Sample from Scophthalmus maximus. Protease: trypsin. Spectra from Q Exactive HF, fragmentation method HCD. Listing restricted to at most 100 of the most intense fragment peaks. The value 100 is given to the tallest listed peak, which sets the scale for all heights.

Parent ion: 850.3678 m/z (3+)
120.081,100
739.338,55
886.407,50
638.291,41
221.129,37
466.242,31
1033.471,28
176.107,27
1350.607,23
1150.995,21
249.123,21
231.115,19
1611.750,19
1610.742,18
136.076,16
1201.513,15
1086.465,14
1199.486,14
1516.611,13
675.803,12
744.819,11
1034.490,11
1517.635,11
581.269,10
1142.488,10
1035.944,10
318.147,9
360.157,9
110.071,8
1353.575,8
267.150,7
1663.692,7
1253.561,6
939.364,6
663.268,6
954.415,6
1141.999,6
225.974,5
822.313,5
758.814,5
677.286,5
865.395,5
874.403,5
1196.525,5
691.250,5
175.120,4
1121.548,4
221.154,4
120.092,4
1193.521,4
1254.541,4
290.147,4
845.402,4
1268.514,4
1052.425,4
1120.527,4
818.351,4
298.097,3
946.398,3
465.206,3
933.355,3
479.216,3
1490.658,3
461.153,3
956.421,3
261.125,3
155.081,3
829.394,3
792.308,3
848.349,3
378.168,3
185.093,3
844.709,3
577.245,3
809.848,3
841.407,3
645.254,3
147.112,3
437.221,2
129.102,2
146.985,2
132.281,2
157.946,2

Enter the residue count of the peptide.
21 residues long.

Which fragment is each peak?
175.120 y1
466.242 y4
581.269 y5
638.291 y6
739.338 y7
886.407 y8
1033.471 y9
1196.525 y10
1253.561 y11
1350.607 y12
675.803 y12++
1610.742 y14
874.403 y15++
954.415 y16++
1035.944 y17++
1086.465 y18++
1150.995 y19++
1201.513 y20++
249.123 b2
378.168 b3
479.216 b4
939.364 b7
1199.486 b9
1353.575 b11
677.286 b11++
1516.611 b12
758.814 b12++
1663.692 b13
956.421 b15++
865.395 y15-H2O++
1141.999 y19-H2O++
1142.488 y19-NH3++
231.115 b2-H2O
360.157 b3-H2O
221.129 a2
155.081 internal-PG
261.125 internal-PY
298.097 internal-C(+57.02)H
318.147 internal-YPG
110.071 immonium H
120.081 immonium F
136.076 immonium Y
1611.750 y14 iso1

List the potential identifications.
FTETYC(+57.02)HPYPGYFFTGDGAYR
Conf.: confident, 99%

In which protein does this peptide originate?
Acetyl-coenzyme A synthetase (LOC118290542, A0A8D3DJI6), residues 523 to 543 (other genes whose proteins hold it: 1).

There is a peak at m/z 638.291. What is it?
The annotation at m/z 638.291 is y6, which stands for the last 6 residues (GDGAYR), charge 1+.

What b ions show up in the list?
b2, b3, b4, b7, b9, b11, b12, b13 and b15.